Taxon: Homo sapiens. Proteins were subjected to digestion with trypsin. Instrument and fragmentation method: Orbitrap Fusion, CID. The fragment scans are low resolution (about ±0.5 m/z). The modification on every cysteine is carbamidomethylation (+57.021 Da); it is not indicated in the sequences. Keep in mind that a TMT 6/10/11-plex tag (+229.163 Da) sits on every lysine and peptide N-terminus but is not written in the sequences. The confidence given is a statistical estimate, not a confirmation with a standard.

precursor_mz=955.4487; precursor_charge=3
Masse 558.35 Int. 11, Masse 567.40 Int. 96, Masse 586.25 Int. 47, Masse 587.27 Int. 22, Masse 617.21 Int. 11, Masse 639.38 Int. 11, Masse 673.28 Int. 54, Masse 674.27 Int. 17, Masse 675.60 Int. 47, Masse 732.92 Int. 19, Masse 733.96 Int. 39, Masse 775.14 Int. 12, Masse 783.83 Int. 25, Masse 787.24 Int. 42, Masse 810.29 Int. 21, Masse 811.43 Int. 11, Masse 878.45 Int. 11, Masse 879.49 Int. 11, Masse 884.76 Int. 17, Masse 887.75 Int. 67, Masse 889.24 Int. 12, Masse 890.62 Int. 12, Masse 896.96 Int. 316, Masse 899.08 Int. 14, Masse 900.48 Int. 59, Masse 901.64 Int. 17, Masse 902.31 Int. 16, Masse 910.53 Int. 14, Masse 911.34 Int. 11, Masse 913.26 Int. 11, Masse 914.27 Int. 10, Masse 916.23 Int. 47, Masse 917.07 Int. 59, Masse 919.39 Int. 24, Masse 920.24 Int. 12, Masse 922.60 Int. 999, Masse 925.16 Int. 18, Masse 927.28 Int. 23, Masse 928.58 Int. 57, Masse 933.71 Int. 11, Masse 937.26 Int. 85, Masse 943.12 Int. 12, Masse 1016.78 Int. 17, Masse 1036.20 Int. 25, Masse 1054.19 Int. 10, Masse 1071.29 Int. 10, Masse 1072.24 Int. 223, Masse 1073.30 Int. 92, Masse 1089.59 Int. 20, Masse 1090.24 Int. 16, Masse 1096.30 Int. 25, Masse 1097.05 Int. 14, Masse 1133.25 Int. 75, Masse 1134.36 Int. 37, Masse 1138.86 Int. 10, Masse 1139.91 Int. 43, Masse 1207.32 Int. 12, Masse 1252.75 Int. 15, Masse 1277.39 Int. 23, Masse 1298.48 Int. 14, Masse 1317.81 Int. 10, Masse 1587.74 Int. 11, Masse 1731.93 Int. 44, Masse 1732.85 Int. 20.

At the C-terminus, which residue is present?
The residue is arginine (R).

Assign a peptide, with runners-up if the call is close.
ATGSAGLLGDPECEGSPPEHSPEQGR - 0.99

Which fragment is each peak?
y5: 586.25
y6 +S: 673.28
y7 +H: 810.29
y9 +PE: 1036.20
y10 +P: 1133.25
y10 2+: 567.40
y12 +GS: 1277.39
y14 2+ +CE: 783.83
y16 2+ +PE: 896.96
b7: 787.24
b8 +L: 900.48
b10 +GD: 1072.24
b21 2+: 1139.91
y16-H2O 2+: 887.75
y5 M+1: 587.27
y7 M+1: 811.43
b8 M+1: 901.64
b10 M+1: 1073.30
y10 M+1: 1134.36

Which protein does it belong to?
Brefeldin A-inhibited guanine nucleotide-exchange protein 3 (ARFGEF3, Q5TH69), residues 1046 to 1071.

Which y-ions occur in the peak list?
y5, y6, y7, y9, y10, y12, y14 and y16.